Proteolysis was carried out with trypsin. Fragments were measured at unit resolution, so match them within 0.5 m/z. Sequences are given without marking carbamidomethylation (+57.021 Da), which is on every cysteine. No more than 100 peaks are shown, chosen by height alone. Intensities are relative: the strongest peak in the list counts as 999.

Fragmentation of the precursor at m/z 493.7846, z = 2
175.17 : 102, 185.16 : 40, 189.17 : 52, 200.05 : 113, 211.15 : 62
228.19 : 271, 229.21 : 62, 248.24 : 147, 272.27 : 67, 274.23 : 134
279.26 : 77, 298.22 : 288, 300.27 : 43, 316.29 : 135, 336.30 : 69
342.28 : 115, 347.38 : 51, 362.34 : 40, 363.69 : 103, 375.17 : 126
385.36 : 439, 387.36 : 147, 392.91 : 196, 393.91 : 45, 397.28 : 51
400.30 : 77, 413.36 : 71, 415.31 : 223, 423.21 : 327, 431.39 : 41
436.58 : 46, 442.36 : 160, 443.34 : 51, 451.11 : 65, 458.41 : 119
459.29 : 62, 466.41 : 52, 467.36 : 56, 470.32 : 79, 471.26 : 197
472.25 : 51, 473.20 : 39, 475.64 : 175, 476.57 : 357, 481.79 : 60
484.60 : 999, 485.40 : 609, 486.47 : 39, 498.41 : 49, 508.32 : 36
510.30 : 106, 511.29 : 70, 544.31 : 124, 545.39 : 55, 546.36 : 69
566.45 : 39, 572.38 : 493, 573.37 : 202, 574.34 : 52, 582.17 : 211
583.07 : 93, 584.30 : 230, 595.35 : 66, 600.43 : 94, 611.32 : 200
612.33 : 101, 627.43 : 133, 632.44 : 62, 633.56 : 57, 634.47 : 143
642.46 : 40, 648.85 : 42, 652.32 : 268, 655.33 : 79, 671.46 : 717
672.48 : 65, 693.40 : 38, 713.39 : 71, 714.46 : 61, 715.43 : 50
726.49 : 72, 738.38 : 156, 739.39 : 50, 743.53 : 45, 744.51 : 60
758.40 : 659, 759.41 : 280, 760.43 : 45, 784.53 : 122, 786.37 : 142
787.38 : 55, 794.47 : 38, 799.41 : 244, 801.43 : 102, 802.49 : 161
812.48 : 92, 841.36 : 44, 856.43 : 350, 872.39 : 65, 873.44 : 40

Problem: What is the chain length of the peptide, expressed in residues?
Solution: Number of residues: 9.

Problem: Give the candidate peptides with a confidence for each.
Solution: DSIVNAIVR
Conf.: 0.99

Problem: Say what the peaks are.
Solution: y2 at 274.23; y3 at 387.36; y4 at 458.41; y5 at 572.38; y6 at 671.46; y7 at 784.53; y7^2 at 392.91; b3 at 316.29; b4 at 415.31; b6 at 600.43; b7 at 713.39; b8 at 812.48; b2-18 at 185.16; b3-18 at 298.22; b4-18 at 397.28; b8-18 at 794.47; y1 or a2 at 175.17; precursor-18^2 at 484.60; y5 iso1 at 573.37; y6 iso1 at 672.48